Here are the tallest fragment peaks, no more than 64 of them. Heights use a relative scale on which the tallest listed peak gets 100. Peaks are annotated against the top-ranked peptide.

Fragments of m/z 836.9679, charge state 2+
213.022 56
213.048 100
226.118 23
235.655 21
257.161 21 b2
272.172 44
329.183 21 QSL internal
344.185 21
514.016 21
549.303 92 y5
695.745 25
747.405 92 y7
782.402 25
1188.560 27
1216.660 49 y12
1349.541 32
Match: KQSLPATSIPTPASFK (good, 90%)
Modified residues: none | Calculated mass: 1671.9196 Da | Mass error: +1.0 ppm | Intensity explained: 41% | Cleavages seen: 4 of 15 | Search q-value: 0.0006 | Protein: E3 SUMO-protein ligase RanBP2 (RANBP2, P49792) | Protein positions: 1507-1522 | Observed mass: 1671.921 Da

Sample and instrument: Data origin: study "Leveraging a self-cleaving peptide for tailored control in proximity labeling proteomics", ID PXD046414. The sample analysed here came from Homo sapiens. Dox induction 24 h, 50 µM biotin 1 h; RIPA lysis, streptavidin Sepharose pull-down, on-bead trypsin digest; nanoLC on Aurora C18 column, Q Exactive HF, DDA top-12. Enzymatic digestion was performed using trypsin. Instrument used: Q Exactive HF. The software merged each recognised isotope cluster into one peak at charge 1.